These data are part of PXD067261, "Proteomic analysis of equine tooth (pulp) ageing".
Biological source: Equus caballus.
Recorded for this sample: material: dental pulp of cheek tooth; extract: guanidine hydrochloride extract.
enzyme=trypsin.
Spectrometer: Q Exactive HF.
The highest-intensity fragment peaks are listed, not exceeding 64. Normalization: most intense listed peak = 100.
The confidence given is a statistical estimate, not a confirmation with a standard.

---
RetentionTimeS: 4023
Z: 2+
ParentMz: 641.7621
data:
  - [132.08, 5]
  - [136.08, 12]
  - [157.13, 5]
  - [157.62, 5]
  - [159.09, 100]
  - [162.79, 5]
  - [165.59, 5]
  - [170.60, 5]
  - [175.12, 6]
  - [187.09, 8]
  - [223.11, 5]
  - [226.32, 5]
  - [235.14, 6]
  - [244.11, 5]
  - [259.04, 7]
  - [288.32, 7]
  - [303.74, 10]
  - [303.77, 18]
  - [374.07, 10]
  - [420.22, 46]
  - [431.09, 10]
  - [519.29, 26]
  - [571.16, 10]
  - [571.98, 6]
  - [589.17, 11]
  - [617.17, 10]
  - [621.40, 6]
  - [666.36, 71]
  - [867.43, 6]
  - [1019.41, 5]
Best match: C[Pyro-carbamidomethyl]DDGWFVGTSR
Confidence in the match: 75%
Alternatives: other (25%)
Matched peaks: 159.09 [W immonium], 175.12 [y1], 244.11 [internal GW], 259.04 [b2], 374.07 [b3], 420.22 [y4], 431.09 [b4], 519.29 [y5], 589.17 [a5], 617.17 [b5], 666.36 [y6]